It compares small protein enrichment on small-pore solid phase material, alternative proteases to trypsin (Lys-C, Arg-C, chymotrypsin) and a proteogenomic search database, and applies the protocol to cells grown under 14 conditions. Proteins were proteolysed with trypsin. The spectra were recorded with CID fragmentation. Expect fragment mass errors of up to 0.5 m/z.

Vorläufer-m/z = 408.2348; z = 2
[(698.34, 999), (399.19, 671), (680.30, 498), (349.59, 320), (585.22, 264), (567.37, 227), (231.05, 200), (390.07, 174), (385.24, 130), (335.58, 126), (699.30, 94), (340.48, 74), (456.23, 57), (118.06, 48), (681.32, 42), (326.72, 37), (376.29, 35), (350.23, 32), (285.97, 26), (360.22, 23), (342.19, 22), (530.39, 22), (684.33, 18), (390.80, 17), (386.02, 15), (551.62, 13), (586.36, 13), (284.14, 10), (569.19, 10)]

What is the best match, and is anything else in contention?
1. ERIDAIV, probability 95%

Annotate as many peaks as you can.
mz,ion
118.06,y1 +V
231.05,y2 +I
530.39,y5 +IDA
285.97,b2 +ER
585.22,b5 +IDA
698.34,b6 +I
349.59,b6²⁺
284.14,y3-H2O
567.37,b5-H2O
680.30,b6-H2O
586.36,b5 iso1
699.30,b6 iso1